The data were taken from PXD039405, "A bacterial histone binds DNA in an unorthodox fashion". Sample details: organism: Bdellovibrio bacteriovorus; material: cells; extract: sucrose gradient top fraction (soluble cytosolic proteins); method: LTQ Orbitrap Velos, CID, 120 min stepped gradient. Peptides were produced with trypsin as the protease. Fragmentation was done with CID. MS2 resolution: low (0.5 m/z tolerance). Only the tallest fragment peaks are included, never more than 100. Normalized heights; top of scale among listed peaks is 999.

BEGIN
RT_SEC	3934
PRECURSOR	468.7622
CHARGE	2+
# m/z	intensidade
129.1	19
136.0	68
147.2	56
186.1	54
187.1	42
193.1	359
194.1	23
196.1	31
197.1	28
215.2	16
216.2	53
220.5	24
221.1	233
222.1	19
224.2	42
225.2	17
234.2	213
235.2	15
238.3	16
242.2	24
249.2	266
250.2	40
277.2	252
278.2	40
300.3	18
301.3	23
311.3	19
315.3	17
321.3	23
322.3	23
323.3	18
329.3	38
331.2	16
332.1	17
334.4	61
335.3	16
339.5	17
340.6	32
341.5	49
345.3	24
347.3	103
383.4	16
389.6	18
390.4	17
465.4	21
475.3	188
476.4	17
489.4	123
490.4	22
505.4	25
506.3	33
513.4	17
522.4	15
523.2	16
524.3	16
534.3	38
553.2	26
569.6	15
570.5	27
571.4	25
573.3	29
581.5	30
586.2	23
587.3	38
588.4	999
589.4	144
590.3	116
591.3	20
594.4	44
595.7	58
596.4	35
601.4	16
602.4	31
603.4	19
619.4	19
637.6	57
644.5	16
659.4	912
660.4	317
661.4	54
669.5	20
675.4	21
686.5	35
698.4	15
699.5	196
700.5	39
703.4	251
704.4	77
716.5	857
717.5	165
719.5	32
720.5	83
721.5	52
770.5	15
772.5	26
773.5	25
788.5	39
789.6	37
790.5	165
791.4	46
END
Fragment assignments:
immonium Y 136.0
y1 147.2
a2 193.1
y2-18 216.2
b2 221.1
y2 234.2
y3 347.3
y4 475.3
y4 13C 476.4
y5-18 570.5
b5-17 573.3
y5 588.4
y5 13C 589.4
a6 675.4
b6-17 686.5
y6-17 699.5
y6-17 13C 700.5
b6 703.4
b6 13C 704.4
y6 716.5
y6 13C 717.5
b7 790.5
b7 13C 791.4
Candidates:
1. GYQLQISK | 0.99
PTMs: none
Elemental formula: C42H69N11O13
Precursor mass error: +2.4 ppm
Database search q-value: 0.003
Precursor neutral mass: 935.510 Da
Residues the ladder does not order: G1-Y2